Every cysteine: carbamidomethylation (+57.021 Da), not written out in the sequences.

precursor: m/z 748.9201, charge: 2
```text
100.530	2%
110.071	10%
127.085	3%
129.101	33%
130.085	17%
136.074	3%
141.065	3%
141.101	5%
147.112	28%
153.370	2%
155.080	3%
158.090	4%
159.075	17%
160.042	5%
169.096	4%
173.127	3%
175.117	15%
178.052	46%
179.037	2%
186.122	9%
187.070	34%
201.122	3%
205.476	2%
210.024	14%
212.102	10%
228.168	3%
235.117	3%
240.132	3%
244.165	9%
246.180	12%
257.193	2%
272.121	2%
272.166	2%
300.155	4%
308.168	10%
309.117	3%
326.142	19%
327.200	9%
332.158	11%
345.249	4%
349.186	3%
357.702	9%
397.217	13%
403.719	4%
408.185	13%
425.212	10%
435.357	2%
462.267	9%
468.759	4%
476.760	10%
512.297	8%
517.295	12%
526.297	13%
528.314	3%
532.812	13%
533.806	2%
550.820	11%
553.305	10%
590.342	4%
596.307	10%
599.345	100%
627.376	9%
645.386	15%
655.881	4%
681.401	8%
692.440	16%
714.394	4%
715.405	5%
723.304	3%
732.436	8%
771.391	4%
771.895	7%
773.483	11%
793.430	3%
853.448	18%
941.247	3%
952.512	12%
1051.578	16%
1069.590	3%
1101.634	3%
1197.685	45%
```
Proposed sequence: DAIPGGNVKKGDVVK
P(correct): 99%
Other contenders: none in contention
Mods: none; Molecular formula: C65H113N19O21; Monoisotopic mass: 1495.8358 Da; Intensity explained: 49%; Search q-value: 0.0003; Protein match: Large ribosomal subunit protein uL14 (rplN, Q9L0D0); Position in protein: 45-59; Protein's organism: Streptomyces coelicolor; Residues the ladder does not order: D1-A2, G5-V8, G11-D12
Marked peaks: 147.11 y1, 246.18 y2, 345.25 y3, 517.30 y5, 645.39 y6, 773.48 y7, 550.82 y11²⁺, 1197.69 y12, 599.35 y12²⁺, 655.88 y13²⁺, 187.07 b2, 300.16 b3, 129.10 y1-H2O, 130.09 y1-NH3, 228.17 y2-H2O, 627.38 y6-H2O, 590.34 y12-H2O²⁺, 159.08 a2, 212.10 internal PGG, 272.12 internal GDV, 326.14 internal PGGN, 425.21 internal PGGNV, 553.31 internal PGGNVK

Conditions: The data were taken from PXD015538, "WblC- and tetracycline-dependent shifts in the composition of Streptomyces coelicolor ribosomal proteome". The biological source of the sample is Streptomyces coelicolor A3(2). The digestion used trypsin. Instrument used: Q Exactive. Fragmentation used: HCD.